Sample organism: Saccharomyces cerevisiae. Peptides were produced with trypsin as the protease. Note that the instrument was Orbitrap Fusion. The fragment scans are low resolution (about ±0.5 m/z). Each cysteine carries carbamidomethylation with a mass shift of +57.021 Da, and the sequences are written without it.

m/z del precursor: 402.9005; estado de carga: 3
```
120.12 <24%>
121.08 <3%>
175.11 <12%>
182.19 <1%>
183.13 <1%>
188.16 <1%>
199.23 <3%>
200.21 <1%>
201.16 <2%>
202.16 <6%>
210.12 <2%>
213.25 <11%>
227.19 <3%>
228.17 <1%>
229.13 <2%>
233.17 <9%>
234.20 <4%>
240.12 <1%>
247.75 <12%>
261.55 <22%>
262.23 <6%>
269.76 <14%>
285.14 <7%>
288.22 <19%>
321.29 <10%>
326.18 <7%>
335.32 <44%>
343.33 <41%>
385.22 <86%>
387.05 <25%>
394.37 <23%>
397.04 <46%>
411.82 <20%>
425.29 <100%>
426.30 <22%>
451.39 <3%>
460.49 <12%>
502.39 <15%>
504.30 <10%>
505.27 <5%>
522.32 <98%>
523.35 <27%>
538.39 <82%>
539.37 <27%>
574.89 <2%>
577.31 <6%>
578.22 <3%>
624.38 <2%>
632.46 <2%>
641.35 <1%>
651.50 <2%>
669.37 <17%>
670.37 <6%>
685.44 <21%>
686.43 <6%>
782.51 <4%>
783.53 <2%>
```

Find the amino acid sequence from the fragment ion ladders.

The precursor appears at m/z 402.9005 with charge 3+; its neutral mass is 1205.680 Da.

y fragments, read from the C-terminus, starting with one water and one proton (19.018):
y1 175.11: +156.09 = R
y2 288.22: +113.11 = L/I
y3 425.29: +137.07 = H
y4 538.39: +113.10 = L/I
y5 685.44: +147.05 = F
Remaining mass between the last y ion and MH+: 521.25 = unidentified residues

b series, reading in from the N-terminus, initial value a proton (1.007):
b? 385.22: +384.21 = unidentified residues
b? 522.32: +137.10 = H
b? 669.37: +147.05 = F
b? 782.51: +113.14 = L/I
From the end of the b ladder to the whole peptide (MH+, less water): 406.17 = unidentified residues

Reading, N- to C-terminus: <gap 384.21>HFLHLR (unresolved stretches are given as masses). Mass does not tell L from I, so L stands for either.

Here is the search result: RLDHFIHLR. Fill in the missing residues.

RLD accounts for the 384.21 gap (calc. 384.212).
The whole peptide comes to 1205.678 Da, against 1205.680 measured.

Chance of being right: 99%
Assigned peaks: {"120.12": "F immonium", "175.11": "y1", "213.25": "y3^2", "261.55": "b4^2 or b6^3", "269.76": "y4^2", "288.22": "y2", "326.18": "b5-18^2", "335.32": "b5^2", "343.33": "y5^2", "385.22": "b3", "397.04": "parent-18^3", "411.82": "y6^2", "425.29": "y3", "426.30": "y3 iso1", "451.39": "b7-18^2", "460.49": "b7^2 or y7-18^2", "504.30": "b4-18", "522.32": "b4", "523.35": "b4 iso1", "538.39": "y4", "539.37": "y4 iso1", "669.37": "b5", "670.37": "b5 iso1", "685.44": "y5", "686.43": "y5 iso1", "782.51": "b6", "783.53": "b6 iso1"}